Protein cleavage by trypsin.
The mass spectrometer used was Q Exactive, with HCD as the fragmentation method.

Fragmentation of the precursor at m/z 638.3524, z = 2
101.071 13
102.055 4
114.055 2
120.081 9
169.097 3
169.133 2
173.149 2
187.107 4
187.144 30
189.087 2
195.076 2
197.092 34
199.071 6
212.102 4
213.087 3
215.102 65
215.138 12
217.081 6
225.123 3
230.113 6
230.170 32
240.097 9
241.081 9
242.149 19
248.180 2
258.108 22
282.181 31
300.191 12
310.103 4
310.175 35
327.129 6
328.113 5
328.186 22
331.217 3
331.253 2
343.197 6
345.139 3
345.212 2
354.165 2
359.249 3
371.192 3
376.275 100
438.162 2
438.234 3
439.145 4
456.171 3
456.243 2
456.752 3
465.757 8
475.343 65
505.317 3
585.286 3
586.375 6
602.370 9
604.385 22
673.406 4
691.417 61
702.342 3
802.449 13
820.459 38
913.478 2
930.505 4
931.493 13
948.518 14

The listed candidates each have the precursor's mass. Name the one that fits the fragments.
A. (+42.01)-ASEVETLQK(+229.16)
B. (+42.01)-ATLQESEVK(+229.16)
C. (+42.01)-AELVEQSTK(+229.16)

Option: B; peptide: (+42.01)-ATLQESEVK(+229.16). How many b and y ions match? 2 for A, 11 for B and 2 for C.

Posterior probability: 99%
Assigned peaks: 101.07 [immonium Q], 102.06 [immonium E], 114.06 [b1+], 187.11 [a2+], 187.14 [TL-CO internal], 189.09 [ES-CO internal], 197.09 [b2-H2O+], 199.07 [ES-H2O internal], 215.10 [b2+], 215.14 [TL internal], 217.08 [ES internal], 230.11 [QE-CO internal], 230.17 [cleaved tag], 240.10 [QE-H2O internal], 242.15 [LQ internal], 258.11 [QE internal], 300.19 [a3+], 310.18 [b3-H2O+], 327.13 [QES-H2O internal], 328.19 [b3+], 343.20 [TLQ internal], 345.14 [QES internal], 359.25 [y1-NH3+], 371.19 [LQE internal], 376.28 [y1+], 438.23 [b4-H2O+], 456.24 [b4+], 465.76 [y6-H2O++], 475.34 [y2+], 585.29 [b5+], 586.38 [y3-H2O+], 604.39 [y3+], 673.41 [y4-H2O+], 691.42 [y4+], 802.45 [y5-H2O+], 820.46 [y5+], 930.51 [y6-H2O+], 931.49 [y6-NH3+], 948.52 [y6+]